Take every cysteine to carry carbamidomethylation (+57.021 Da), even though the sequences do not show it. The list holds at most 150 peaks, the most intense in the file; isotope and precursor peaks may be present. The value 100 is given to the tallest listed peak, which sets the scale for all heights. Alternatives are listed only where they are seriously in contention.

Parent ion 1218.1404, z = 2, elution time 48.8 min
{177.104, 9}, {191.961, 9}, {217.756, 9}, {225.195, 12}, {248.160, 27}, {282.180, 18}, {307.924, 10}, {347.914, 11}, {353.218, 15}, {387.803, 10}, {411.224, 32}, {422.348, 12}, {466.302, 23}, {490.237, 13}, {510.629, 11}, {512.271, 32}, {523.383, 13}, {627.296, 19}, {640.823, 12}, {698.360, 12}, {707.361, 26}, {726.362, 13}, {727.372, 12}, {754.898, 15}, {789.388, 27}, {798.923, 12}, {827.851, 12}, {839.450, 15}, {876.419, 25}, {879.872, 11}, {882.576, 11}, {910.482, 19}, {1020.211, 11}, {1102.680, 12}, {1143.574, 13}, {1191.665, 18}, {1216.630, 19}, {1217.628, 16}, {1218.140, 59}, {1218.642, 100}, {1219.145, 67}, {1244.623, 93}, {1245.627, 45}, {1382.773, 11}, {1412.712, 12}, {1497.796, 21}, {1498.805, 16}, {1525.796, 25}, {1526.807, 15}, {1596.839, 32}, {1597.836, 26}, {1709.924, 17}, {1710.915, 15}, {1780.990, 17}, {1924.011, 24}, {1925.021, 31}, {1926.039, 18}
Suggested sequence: (+26.02)-LRGGYSESPLGTPALALVDTYTK [about even]
Measured neutral mass: 2434.266 Da
Matched peaks:
248.160,y2
282.180,int PAL
353.218,int PALA
411.224,y3
466.302,int PALAL
512.271,y4
627.296,y5
726.362,y6
754.898,b15-NH3(2+)
789.388,b7
798.923,b16(2+)
839.450,y7
876.419,b8
910.482,y8
1143.574,b11
1191.665,y11
1216.630,a12
1217.628,a12+i
1218.140,precursor(2+)
1218.642,precursor(2+)+i
1219.145,precursor(2+)+2i
1244.623,b12
1245.627,b12+i
1412.712,b14
1497.796,a15
1498.805,a15+i
1525.796,b15
1526.807,b15+i
1596.839,b16
1597.836,b16+i
1709.924,b17
1710.915,b17+i
1924.011,b19
1925.021,b19+i
1926.039,b19+2i

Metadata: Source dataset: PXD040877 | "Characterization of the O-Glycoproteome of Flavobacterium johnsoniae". Organism of origin: Flavobacterium johnsoniae UW101. Sample details: strain: UW101; extract: SDS-PAGE gel bands, trypsin digest. Proteolysis: trypsin. For these measurements the instrument was Orbitrap Fusion Lumos.